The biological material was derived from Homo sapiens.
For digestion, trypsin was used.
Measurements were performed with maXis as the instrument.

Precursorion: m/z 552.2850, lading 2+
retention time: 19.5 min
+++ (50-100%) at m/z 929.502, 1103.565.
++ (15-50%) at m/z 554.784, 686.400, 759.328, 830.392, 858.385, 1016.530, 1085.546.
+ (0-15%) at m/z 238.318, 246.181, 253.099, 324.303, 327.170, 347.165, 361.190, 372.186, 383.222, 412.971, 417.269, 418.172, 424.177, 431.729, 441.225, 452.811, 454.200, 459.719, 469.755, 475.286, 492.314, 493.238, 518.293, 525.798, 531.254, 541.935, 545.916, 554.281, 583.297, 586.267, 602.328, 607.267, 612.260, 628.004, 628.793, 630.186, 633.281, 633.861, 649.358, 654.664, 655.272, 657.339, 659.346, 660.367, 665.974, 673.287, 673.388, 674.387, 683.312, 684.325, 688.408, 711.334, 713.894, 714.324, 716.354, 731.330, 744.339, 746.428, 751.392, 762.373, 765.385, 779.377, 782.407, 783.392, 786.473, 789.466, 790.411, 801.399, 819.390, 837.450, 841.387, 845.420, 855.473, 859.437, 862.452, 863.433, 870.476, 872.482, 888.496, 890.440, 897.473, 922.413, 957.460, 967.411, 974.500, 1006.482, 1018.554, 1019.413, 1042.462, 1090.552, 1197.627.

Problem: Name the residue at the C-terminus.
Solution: It is lysine (K).

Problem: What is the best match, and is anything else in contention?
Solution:
- SSGWH[Carbamidomethyl]FVVK	fairly high, 90%

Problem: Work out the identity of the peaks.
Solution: {"246.181": "y2", "418.172": "b4", "441.225": "internal H[Carbamidomethyl]FV", "475.286": "y4-NH3", "492.314": "y4", "612.260": "b5", "686.400": "y5", "731.330": "a6", "759.328": "b6", "830.392": "a7", "858.385": "b7", "872.482": "y6", "929.502": "y7", "957.460": "b8", "1016.530": "y8", "1103.565": "precursor"}

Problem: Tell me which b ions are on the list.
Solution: b4, b5, b6, b7 and b8.

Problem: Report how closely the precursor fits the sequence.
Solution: Computed m/z 552.2853, giving -0.5 ppm error.